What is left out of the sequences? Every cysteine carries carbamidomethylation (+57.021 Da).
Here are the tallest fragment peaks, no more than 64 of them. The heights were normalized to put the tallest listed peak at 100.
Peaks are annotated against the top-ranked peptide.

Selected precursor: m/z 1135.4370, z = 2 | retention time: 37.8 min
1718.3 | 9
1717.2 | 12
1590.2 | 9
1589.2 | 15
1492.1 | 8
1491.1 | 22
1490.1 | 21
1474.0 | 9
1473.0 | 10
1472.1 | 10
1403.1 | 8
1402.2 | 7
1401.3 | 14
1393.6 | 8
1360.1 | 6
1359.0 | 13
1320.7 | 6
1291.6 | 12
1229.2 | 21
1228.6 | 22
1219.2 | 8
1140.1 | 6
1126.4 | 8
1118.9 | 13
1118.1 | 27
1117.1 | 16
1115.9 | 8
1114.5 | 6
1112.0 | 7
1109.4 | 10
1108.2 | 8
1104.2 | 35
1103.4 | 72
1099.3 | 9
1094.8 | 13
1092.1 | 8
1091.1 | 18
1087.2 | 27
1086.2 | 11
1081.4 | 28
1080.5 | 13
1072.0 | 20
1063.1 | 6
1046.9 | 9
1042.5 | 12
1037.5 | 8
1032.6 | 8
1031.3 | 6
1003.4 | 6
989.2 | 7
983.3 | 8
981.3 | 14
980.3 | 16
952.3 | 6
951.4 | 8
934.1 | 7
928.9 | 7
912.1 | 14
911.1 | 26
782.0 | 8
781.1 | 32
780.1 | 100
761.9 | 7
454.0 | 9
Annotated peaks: 454.0 [y4], 780.1 [y8], 911.1 [y9], 1140.1 [y12], 1401.3 [y14], 1589.2 [y16], 1717.2 [y18], 980.3 [y22 2+], 983.3 [b11], 1359.0 [b15], 1490.1 [b16], 761.9 [y8-H2O], 1112.0 [b12-H2O], 1472.1 [b16-H2O], 781.1 [y8 iso1], 912.1 [y9 iso1], 1360.1 [b15 iso1], 1402.2 [y14 iso1], 1491.1 [b16 iso1], 1590.2 [y16 iso1], 1718.3 [y18 iso1]
Top hit: M(ox)YGGGAGAGMNM(ox)GGDMPGGDYSGK 0.45 / M(ox)YGGGAGAGMNMGGDM(ox)PGGDYSGK 0.40
Positional isomers that this scan does not fully resolve.

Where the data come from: For digestion, trypsin was used. Method used for fragmentation: CID. MS2 resolution: low (0.5 m/z tolerance).